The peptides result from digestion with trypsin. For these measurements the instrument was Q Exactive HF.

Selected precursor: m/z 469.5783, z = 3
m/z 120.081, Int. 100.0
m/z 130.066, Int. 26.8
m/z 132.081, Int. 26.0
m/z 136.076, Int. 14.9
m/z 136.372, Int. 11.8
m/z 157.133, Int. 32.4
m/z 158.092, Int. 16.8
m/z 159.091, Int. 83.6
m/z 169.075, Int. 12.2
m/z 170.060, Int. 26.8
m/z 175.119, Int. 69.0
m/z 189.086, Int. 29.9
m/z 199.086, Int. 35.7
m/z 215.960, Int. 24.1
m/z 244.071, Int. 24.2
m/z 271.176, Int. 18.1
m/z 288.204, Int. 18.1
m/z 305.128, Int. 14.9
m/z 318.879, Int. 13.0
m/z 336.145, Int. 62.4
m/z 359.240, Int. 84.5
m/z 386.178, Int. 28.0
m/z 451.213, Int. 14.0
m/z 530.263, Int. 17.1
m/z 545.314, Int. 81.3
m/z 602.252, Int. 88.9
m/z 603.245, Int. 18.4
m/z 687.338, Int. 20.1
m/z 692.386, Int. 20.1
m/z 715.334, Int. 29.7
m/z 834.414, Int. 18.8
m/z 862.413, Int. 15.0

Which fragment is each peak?
120.081 immonium F; 158.092 y1-NH3; 159.091 immonium W; 175.119 y1; 189.086 a2; 271.176 y2-NH3; 288.204 y2; 359.240 y3; 386.178 NRD internal; 545.314 y4; 602.252 b5; 687.338 a6; 692.386 y5; 715.334 b6; 834.414 a7; 862.413 b7

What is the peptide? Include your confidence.
SENRDLFWAIR - confident, 99%

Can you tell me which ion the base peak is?
The signal at m/z 120.081 corresponds to immonium F, namely the immonium ion of phenylalanine.

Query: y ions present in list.
y1, y2, y3, y4 and y5.

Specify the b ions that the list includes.
b5, b6 and b7.